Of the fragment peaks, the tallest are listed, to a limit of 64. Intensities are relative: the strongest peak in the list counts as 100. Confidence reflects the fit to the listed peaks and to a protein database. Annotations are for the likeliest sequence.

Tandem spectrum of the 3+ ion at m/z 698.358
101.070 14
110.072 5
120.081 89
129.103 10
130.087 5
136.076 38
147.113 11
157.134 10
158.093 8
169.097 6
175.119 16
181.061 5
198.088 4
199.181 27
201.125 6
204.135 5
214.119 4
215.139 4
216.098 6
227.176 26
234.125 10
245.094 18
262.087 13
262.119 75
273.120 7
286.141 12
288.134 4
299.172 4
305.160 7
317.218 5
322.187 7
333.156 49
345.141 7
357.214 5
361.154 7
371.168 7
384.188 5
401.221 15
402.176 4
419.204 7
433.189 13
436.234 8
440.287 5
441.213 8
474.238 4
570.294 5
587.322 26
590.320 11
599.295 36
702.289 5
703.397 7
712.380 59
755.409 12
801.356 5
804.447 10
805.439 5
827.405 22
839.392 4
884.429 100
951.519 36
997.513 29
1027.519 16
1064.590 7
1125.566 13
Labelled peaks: [(101.070, "immonium Q"), (110.072, "immonium H"), (120.081, "immonium F"), (129.103, "y1-H2O"), (130.087, "y1-NH3"), (136.076, "immonium Y"), (147.113, "y1"), (204.135, "y2"), (286.141, "b3"), (317.218, "y3"), (839.392, "b8")]
Rank 1: VDATHLSDFYQTEGIVLGK (prob. 0.90)
PTMs: none | Elemental formula: C94H145N23O31 | Theoretical neutral mass: 2092.0477 Da | Share of listed intensity explained: 20% | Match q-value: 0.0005 | Protein match: phenylalanine--tRNA ligase (pheS, A0A0B7GVG9) | Position in protein: 390-408 | Order taken from the database: V1-A3, T4-D8, F9-V16
Likely also present: ILVNM(+15.99)PASQGAIGDIYNFR [z=3] - y1 175.119, b2 227.176, y2 322.187, y3 436.234, b4 440.287, b5 587.322, y4 599.295, y5 712.380, b7 755.409, y6 827.405, y7 884.429, y8 997.513, b10 1027.519, y10 1125.566

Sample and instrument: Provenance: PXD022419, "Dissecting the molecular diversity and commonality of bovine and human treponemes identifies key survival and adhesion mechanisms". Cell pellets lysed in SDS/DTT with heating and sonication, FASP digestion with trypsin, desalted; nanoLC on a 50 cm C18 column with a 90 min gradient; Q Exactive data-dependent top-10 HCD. Sample details: material: cell pellet. Proteins were digested with trypsin. Instrument of acquisition: Q Exactive.